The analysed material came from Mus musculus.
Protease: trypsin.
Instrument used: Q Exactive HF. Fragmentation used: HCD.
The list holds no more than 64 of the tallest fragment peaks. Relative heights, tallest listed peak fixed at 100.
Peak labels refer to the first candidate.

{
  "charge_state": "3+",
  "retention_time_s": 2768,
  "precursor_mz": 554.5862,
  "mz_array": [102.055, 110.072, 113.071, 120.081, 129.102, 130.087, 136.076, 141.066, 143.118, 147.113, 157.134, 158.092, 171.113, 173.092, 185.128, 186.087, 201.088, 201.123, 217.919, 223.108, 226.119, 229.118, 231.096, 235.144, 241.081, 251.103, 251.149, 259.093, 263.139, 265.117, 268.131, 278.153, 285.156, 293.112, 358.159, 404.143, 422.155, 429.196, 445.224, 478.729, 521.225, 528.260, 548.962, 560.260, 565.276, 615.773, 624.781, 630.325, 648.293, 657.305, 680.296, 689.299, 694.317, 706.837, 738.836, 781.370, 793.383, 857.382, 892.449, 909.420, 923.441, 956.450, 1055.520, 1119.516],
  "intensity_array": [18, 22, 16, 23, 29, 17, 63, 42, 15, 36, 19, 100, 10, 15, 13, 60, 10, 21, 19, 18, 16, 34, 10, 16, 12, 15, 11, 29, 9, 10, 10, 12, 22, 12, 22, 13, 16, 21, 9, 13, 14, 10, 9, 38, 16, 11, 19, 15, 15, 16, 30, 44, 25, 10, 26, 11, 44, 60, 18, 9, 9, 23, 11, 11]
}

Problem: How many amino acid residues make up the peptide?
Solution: 13 amino acid residues.

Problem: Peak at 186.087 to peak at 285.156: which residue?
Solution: The distance between the peaks is 99.069, which fits the residue mass of valine (V), 99.068.

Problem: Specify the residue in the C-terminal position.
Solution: Lysine, symbol K.

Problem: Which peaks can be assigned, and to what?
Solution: 102.055 Imm-E, 129.102 y1-H2O, 130.087 y1-NH3, 136.076 Imm-Y, 143.118 internal AV-CO, 147.113 y1, 158.092 a2, 171.113 internal AV, 186.087 b2, 201.123 internal VE-CO, 229.118 internal VE, 231.096 internal EE-CO, 235.144 internal YV-CO, 241.081 internal EE-H2O, 259.093 internal EE, 263.139 internal YV, 265.117 internal EY-CO, 268.131 b3-NH3, 285.156 b3, 293.112 internal EY, 358.159 internal VEE, 404.143 internal EEY-H2O, 422.155 internal EEY, 429.196 y6^2, 478.729 y7^2, 521.225 internal VEEY, 528.260 y8-CH4SO^2, 560.260 y8^2, 565.276 y4, 615.773 y9-H2O^2, 624.781 y9^2, 657.305 y10-CH4SO^2, 680.296 y10-H2O^2, 689.299 y10^2, 694.317 y5, 706.837 y11-CH4SO^2, 738.836 y11^2, 793.383 y6-CH4SO, 857.382 y6, 892.449 y7-CH4SO, 956.450 y7, 1055.520 y8-CH4SO, 1119.516 y8

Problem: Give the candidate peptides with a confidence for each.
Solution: {"NAVEEYVYEM[+15.9949]RDK": "99%"}

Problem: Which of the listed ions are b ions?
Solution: b2 and b3.